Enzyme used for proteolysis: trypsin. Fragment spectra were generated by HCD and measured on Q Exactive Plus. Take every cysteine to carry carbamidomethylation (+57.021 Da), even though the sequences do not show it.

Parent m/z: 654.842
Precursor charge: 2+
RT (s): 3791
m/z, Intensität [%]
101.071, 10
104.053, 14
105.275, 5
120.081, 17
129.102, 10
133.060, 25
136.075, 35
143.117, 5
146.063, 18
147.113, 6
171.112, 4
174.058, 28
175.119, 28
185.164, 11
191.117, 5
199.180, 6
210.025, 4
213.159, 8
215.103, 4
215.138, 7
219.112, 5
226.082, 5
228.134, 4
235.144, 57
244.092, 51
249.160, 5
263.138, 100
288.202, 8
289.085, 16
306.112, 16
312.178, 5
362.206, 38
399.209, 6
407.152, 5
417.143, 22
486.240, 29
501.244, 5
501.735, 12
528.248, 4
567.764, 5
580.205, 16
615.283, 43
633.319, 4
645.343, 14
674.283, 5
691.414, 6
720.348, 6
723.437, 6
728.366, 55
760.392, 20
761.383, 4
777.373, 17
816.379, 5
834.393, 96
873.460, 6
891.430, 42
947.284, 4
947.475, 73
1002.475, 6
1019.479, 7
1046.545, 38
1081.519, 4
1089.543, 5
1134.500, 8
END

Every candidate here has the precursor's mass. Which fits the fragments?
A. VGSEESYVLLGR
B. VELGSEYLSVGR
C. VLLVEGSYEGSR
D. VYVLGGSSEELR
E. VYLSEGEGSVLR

Answer: D (VYVLGGSSEELR).

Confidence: 99%
Peak assignments: 263.138 -> b2 | 834.393 -> y8 | 947.475 -> y9 | 235.144 -> a2 | 1046.545 -> y10 | 362.206 -> b3 | 136.075 -> imm(Y) | 175.119 -> y1 | 777.373 -> y7 | 185.164 -> internal VL-CO | 213.159 -> internal VL | 288.202 -> y2 | 720.348 -> y6 | 143.117 -> internal LG-CO | 816.379 -> y8-H2O | 171.112 -> internal LG | 633.319 -> y5 | 228.134 -> internal LGG